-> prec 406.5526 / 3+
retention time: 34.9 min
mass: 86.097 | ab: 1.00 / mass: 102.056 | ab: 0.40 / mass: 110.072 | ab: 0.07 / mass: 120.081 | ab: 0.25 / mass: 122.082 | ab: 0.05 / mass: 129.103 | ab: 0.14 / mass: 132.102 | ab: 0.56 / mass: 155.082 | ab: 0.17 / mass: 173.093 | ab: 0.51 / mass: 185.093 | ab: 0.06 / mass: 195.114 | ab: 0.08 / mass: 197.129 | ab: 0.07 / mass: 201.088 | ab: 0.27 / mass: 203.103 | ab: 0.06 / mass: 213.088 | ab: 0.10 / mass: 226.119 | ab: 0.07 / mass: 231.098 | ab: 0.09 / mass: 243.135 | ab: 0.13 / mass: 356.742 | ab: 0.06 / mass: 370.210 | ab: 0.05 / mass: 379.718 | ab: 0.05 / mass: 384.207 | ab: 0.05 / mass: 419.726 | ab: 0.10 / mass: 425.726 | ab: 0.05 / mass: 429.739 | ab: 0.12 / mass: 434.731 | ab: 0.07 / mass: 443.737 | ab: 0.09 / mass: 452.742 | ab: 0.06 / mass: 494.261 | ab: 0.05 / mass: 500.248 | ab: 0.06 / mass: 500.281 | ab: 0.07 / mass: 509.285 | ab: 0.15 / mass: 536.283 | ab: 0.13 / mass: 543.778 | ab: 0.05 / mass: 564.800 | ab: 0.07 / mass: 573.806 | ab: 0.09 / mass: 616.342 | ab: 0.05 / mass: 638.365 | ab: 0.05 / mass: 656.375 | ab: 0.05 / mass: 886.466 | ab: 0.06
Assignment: AELREKETEL
Match probability: 90%
Formula: C51H88N14O20 | Precursor mass error: +5.0 ppm | Share of listed intensity explained: 68% | Backbone bonds with an ion: 4 of 9 | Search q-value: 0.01 | Protein: Homer protein homolog 2 (HOMER2, Q9NSB8) | Precursor neutral mass: 1216.636 Da | Residues the ladder does not order: R4-E9
Peaks accounted for:
86.097,immonium L/I
102.056,immonium E
132.102,y1
173.093,a2
201.088,b2
203.103,ET-28 internal
213.088,ET-18 internal
231.098,ET internal
243.135,y2-18
419.726,b7-18(2+)
443.737,y7-18(2+)
452.742,y7(2+)
500.281,y8-18(2+)
509.285,y8(2+)
543.778,b9(2+)
564.800,y9-18(2+)
573.806,y9(2+)
886.466,y7-18

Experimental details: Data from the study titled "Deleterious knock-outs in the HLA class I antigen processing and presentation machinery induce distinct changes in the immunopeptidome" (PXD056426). organism=Homo sapiens. Conditions of this sample: strain: HAP1; material: cultured cells; extract: HLA class I immunopeptides (W6/32 immunoprecipitation). Prep note: protease digestion skipped. Note that the data were acquired on Q Exactive HF with HCD fragmentation.